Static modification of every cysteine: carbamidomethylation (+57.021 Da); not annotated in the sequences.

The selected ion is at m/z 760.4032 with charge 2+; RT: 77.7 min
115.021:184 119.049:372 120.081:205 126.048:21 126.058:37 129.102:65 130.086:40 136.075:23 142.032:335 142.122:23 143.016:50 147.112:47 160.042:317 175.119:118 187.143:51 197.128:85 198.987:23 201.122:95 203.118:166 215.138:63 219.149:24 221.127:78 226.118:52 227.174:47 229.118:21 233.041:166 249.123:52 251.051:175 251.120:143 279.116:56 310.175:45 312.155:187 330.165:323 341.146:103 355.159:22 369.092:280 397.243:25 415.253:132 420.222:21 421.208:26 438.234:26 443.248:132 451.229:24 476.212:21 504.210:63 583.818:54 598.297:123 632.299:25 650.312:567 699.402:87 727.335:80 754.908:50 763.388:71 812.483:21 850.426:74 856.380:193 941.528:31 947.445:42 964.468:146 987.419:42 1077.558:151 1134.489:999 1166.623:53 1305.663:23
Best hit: LTDIINSIPDQYK
Confidence: confident, 99%
Not ruled out: -
Calculated monoisotopic mass: 1518.7930 Da
Backbone bonds with an ion: 10 of 12
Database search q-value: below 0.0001
Source protein: Elongator complex protein 3 (ELP3, Q02908)
Precursor neutral mass: 1518.792 Da
Residues whose order the peaks leave open: L1-T2, P9-D10
Fragment matches: 147.112: y1, 310.175: y2, 438.234: y3, 650.312: y5, 763.388: y6, 850.426: y7, 964.468: y8, 1077.558: y9, 1305.663: y11, 215.138: b2, 330.165: b3, 443.248: b4, 129.102: y1-H2O, 130.086: y1-NH3, 420.222: y3-H2O, 421.208: y3-NH3, 632.299: y5-H2O, 947.445: y8-NH3, 197.128: b2-H2O, 312.155: b3-H2O, 187.143: a2, 415.253: a4, 341.146: int(PDQ), 504.210: int(PDQY), 136.075: imm. Y

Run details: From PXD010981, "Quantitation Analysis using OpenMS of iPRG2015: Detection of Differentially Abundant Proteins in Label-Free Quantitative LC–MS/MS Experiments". organism=Saccharomyces cerevisiae. Benchmark study testing how statistical analysis affects the detection of differentially abundant proteins in label-free LC-MS/MS. Four samples with a constant yeast tryptic digest background were spiked with six proteins at different known amounts, and each sample was analysed in three acquisitions. This project holds the OpenMS analysis exported to mzTab. The sample: strain: S288c (ATCC 204508); material: tryptic digest of whole cells with spiked-in protein digests; spike-in mixture: sample 1. Digestion enzyme: trypsin. Instrument = Q Exactive; fragmentation = HCD.